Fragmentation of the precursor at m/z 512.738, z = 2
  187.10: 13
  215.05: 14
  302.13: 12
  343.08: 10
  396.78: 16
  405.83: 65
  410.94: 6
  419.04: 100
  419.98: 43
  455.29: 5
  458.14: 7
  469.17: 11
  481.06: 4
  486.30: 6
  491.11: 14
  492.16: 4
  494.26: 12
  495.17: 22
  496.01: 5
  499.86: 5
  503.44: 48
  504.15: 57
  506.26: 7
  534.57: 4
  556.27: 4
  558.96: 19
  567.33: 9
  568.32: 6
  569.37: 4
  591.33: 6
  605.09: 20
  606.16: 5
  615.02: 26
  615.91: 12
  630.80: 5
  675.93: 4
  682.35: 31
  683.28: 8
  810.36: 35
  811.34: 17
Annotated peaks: y5 (567.33), y6 (682.35), y7 (810.36), y7++ (405.83), y8++ (455.29), b2 (215.05), b3 (343.08), b4 (458.14), b5 (605.09), y7-H2O++ (396.78), a2 (187.10), precursor-H2O++ (504.15), b5 M+1 (606.16), y6 M+1 (683.28), y7 M+1 (811.34)
First choice: DVQDFGTSR
Probability: 0.99
Mods: none; Molecular formula: C42H65N13O17; Calculated mass: 1023.4621 Da; Intensity explained: 45%; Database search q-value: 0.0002; Protein match: Uncharacterized protein (CHLRE_09g387949v5, A8J135); Order taken from the database: G6-R9

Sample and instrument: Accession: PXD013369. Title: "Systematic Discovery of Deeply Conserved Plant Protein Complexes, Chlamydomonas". The sample was obtained from Chlamydomonas reinhardtii. Conditions of this sample: run type: fraction series; strain: UTEX 2337 (cell wall-less); material: whole cells; extract: nuclear extract (CelLytic PN kit); method: size exclusion fractionation (BioSep-SEC-s4000), Orbitrap Fusion; fraction: 14. The protein sample was treated with trypsin for digestion. Fragment m/z values are accurate only to about 0.5.